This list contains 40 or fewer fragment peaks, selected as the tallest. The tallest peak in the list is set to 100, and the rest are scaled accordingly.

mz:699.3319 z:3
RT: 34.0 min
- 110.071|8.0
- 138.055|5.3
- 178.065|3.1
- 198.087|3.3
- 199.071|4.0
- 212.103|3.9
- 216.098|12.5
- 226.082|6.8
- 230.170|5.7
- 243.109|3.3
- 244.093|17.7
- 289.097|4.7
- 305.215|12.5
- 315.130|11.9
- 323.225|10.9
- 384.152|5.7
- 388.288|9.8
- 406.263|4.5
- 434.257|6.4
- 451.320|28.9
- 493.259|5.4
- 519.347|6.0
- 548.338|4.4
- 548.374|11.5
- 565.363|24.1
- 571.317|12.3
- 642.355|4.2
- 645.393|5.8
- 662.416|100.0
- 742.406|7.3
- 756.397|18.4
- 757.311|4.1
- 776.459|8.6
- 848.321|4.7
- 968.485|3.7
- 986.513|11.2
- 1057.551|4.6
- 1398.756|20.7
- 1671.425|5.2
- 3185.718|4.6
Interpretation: NEASASQC(cam)IAC(cam)QNPNK(tmtpro) - good, 90%
Modifications: carbamidomethylation on C8, carbamidomethylation on C11 and a TMTpro tag on K16 | Calculated mass: 2094.9747 Da | Bond coverage: 7 of 15 | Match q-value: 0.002 | Protein's organism: Rattus norvegicus | Precursor neutral mass: 2094.974 Da | Order taken from the database: N1-E2, S4-C8, I9-Q12
What each peak is: [(212.103, "int NP"), (216.098, "a2"), (226.082, "b2-H2O"), (243.109, "int QN"), (244.093, "b2"), (289.097, "int QC(cam)"), (305.215, "intact tag"), (315.130, "b3"), (384.152, "b4-H2O"), (451.320, "y1"), (548.338, "y2-NH3"), (565.363, "y2"), (645.393, "y3-NH3"), (662.416, "y3"), (776.459, "y4"), (848.321, "b8")]

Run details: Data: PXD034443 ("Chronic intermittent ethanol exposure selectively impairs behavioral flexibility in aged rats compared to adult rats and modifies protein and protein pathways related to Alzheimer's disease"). Species sampled: Rattus norvegicus. The peptides result from digestion with trypsin. Analysis was carried out on Q Exactive HF.